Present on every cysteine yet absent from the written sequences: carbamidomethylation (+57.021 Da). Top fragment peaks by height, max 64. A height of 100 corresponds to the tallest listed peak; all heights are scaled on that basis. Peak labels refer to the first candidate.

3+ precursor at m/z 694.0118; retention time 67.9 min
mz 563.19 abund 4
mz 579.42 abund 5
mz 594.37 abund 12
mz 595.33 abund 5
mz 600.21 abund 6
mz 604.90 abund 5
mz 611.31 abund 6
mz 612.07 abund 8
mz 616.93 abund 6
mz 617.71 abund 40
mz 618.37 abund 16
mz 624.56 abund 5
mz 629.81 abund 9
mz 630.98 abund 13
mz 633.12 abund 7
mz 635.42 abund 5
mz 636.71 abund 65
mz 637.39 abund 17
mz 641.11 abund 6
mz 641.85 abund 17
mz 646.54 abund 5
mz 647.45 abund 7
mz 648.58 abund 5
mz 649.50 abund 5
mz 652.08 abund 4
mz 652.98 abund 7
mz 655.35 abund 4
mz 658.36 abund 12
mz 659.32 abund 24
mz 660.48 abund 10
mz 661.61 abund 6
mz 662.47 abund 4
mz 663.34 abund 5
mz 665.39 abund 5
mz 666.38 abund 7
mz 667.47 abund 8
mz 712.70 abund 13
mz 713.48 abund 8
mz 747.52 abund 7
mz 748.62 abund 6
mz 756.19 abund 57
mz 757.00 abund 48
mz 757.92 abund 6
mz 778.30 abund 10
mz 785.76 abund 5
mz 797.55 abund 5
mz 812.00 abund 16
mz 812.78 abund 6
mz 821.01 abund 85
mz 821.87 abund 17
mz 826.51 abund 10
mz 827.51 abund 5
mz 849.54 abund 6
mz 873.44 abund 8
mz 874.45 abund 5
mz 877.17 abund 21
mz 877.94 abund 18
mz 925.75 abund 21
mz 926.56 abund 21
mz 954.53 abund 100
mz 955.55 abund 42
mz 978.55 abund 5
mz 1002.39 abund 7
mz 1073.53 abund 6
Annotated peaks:
ion	m/z
y16 3+	617.71
y17 3+	636.71
y12 2+	712.70
y13 2+	756.19
y6	778.30
y14-H2O 2+	812.00
y14 2+	821.01
y7	849.54
y17 2+	954.53
y8	978.55
Interpretation: TAGPLESSETEEASQLK[Label:13C(6)15N(2)]ER[Label:13C(6)15N(4)]
Probability: 99%
Modified residues: a heavy SILAC label on K17 and a heavy SILAC label on R19 | Molecular formula: C72[13C]12H140N18[15N]6O36 | Precursor mass error: +2.4 ppm | Share of listed intensity explained: 42% | Cleavages seen: 8 of 18 | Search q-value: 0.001 | Organism: Homo sapiens

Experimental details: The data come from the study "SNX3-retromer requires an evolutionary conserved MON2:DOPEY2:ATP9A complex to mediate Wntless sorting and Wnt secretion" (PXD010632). Source species: Homo sapiens. The sample: strain: RPE-1; material: cell lysate; extract: GFP nanotrap immunoprecipitation; silac channels: GFP (light), GFP-SNX3 (medium), GFP-SNX12 (heavy). Proteolytic enzyme: trypsin. Fragmentation was carried out by CID, with LTQ Orbitrap Velos as the instrument. Fragments were measured at unit resolution, so match them within 0.5 m/z.